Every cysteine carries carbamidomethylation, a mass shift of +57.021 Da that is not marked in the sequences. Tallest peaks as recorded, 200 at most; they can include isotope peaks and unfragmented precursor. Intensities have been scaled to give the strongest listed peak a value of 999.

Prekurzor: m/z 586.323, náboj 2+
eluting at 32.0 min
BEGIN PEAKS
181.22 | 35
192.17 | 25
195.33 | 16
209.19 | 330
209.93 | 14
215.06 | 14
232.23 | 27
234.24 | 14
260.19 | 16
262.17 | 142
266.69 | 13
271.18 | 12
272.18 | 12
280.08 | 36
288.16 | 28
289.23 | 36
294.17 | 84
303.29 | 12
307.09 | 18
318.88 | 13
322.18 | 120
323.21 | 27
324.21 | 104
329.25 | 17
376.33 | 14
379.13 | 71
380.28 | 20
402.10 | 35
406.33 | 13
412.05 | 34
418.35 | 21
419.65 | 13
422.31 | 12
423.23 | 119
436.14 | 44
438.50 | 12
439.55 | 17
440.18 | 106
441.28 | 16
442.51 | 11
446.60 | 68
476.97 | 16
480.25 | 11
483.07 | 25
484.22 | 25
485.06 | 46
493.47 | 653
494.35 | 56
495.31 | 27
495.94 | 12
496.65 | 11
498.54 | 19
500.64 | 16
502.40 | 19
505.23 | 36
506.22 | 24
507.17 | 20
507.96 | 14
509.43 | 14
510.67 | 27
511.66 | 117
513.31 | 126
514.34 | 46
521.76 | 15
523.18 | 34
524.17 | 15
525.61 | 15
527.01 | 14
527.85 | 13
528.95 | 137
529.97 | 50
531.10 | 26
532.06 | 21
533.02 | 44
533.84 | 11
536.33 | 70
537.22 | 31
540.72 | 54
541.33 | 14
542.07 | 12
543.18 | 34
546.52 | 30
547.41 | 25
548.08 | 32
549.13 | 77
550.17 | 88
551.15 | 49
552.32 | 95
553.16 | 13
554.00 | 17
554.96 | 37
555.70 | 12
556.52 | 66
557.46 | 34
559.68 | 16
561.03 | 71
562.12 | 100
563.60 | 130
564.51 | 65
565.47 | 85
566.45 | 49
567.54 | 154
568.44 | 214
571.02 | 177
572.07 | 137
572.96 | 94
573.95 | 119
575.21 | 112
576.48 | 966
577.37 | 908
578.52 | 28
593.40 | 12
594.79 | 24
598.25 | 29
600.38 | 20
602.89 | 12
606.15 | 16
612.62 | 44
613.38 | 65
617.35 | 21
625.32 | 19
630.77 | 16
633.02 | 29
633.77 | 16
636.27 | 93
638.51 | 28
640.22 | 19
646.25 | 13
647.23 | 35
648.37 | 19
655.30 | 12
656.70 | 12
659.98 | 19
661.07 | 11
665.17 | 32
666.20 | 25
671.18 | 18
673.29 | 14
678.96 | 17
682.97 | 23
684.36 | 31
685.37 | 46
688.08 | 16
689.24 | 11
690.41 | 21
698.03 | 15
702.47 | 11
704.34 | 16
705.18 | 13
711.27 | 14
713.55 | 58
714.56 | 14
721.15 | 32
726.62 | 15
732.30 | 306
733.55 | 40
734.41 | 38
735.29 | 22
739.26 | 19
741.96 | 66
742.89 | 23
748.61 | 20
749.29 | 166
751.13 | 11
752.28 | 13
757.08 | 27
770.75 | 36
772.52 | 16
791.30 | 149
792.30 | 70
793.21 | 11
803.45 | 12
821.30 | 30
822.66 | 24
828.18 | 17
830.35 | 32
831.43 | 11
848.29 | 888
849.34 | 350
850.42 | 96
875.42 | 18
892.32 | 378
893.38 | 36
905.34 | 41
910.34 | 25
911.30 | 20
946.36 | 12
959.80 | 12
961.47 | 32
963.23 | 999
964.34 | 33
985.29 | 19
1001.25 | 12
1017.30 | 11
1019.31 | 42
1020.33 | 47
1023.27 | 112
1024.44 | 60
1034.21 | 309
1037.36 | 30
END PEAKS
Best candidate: HAACPVLVGNK(+6)
Match probability: 99%
Matched intensity: 34% | Backbone bonds with an ion: 9 of 10 | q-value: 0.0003 | From protein: Prolyl 4-hydroxylase subunit alpha-1 (P4ha1, Q60715) | Residues the ladder does not order: P5-V6
Explained peaks: y3 (324.21), y4 (423.23), y7 (732.30), y8 (892.32), y9 (963.23), y10 (1034.21), b2 (209.19), b3 (280.08), b4 (440.18), b6 (636.27), b7 (749.29), b8 (848.29), b9 (905.34), b10 (1019.31), b3-H2O (262.17), b8-H2O (830.35), a4 (412.05), b4 13C (441.28), b8-H2O 13C (831.43), b8 13C (849.34), y8 13C (893.38), y9 13C (964.34)

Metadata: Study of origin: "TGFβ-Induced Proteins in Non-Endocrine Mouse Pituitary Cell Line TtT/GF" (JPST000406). organism=Mus musculus. The enzyme used for digestion was trypsin. Acquisition instrument: LTQ Orbitrap. Fragment masses are of low resolution, good to about 0.5 m/z.